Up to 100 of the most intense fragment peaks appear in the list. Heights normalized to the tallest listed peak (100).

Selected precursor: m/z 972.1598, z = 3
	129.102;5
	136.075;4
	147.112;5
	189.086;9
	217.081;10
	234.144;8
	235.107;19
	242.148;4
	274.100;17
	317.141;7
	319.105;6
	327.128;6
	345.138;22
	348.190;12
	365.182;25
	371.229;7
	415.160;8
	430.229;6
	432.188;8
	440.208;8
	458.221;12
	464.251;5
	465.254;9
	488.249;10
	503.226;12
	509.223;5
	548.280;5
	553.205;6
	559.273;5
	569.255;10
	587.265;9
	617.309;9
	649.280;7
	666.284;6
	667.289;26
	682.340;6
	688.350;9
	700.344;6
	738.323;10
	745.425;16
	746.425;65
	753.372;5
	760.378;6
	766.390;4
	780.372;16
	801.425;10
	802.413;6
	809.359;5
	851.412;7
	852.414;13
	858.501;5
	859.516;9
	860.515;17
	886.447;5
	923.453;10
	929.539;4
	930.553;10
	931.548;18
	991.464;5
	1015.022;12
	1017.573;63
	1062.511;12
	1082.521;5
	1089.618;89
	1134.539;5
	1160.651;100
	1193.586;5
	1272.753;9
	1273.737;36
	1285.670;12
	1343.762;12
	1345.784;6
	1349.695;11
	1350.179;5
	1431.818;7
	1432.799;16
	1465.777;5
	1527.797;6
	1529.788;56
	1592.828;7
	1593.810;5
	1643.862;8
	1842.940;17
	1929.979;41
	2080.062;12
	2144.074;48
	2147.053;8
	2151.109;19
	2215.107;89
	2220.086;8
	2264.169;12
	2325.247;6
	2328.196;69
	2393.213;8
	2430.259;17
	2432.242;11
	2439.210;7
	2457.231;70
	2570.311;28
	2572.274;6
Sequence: SEGALELADVSAELPGLKWM[+15.9949]PGVSQWK
Confidence in the match: near certain
Other possibilities: none
Modifications: oxidation on M20
Matched intensity: 43%
Backbone bonds with an ion: 17 of 26
Source protein: RNA cytosine C(5)-methyltransferase NSUN2 (Nsun2, Q1HFZ0)
Residues: 339-365
Neutral mass: 2913.458 Da
Residues the ladder does not order: S1-E2, E13-L14, P15-G16, L17-K18, W19-M20, P21-V23, S24-W26
Annotated peaks: y1-H2O 129.102; y1 147.112; a2 189.086; b2 217.081; internal GAL 242.148; b3 274.100; a4 317.141; b4-H2O 327.128; b4 345.138; a5 430.229; b5-H2O 440.208; b5 458.221; y4 548.280; a6 559.273; b6-H2O 569.255; b6 587.265; b7-H2O 682.340; y11(2+) 688.350; b7 700.344; b8-H2O 753.372; y7 801.425; y15(2+) 886.447; y18(2+) 1015.022; y9 1134.539; y23(2+) 1285.670; y25(2+) 1349.695; y13 1529.788; y16 1842.940; y17 1929.979; y19-CH4SO 2080.062; y19 2144.074; y20-CH4SO 2151.109; y20 2215.107; y21 2328.196; y22-H2O 2439.210; y22 2457.231; y23 2570.311

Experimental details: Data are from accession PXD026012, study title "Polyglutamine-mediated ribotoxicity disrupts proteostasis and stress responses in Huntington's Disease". Species in the dataset: Homo sapiens and Mus musculus. Experimental condition: method: HCD, Orbitrap MS/MS peak list (MaxQuant). Proteins were cut into peptides with trypsin. These are deconvoluted peaks, so an ion of higher charge, the precursor included, can appear at its 1+ m/z.